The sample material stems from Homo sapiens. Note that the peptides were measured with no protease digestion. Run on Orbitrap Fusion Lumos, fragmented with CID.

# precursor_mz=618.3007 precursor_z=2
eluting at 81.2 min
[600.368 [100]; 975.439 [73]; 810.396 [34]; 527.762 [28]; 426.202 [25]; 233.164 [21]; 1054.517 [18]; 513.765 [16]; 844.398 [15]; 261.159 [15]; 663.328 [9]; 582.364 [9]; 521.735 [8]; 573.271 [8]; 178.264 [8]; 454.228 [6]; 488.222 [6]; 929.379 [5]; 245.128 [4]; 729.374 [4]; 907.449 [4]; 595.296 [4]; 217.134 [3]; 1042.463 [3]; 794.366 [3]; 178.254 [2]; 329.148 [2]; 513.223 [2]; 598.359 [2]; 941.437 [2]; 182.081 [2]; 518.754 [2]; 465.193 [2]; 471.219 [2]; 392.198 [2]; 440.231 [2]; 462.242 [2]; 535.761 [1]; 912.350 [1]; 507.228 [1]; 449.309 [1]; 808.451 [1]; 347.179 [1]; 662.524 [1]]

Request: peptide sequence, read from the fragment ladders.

With m/z 618.3007 and charge 2+, the precursor has a neutral mass of 1234.587 Da.

y series, reading in from the C-terminus, initial value water plus a proton (19.018):
y1 182.081: +163.063 = Y
y2 329.148: +147.067 = F
y3 426.202: +97.054 = P
y4 573.271: +147.069 = F
y5 729.374: +156.103 = R
y6 844.398: +115.024 = D
y7 975.439: +131.041 = M
Intact peptide (MH+) less the final y ion: 260.16 = tentatively F + L/I, order unknown

Starting from a proton (1.007), the b series reads from the N-terminus:
b2 261.159: +260.152 = tentatively F + L/I, order unknown
b3 392.198: +131.039 = M
b4 507.228: +115.030 = D
b5 663.328: +156.100 = R
b6 810.396: +147.068 = F
b7 907.449: +97.053 = P
b8 1054.517: +147.068 = F
The last b ion falls 163.07 short of MH+ minus water, which corresponds to Y

What the steps support is [260.152]MDRFPFY; they leave the rest open.

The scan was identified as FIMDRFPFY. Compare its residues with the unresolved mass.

FI accounts for the 260.152 gap (calc. 260.152).
Its calculated mass is 1234.585 Da, and the precursor gives 1234.587.

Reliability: 99%
Fragment ions:
975.439	y7
810.396	b6
527.762	b8++
426.202	y3
233.164	a2
1054.517	b8
844.398	y6
261.159	b2
663.328	b5
573.271	y4
454.228	b7++
488.222	y7++
245.128	internal FP
729.374	y5
907.449	b7
217.134	internal FP-CO
329.148	y2
182.081	y1
518.754	b8-H2O++
392.198	b3
535.761	y8-H2O++
507.228	b4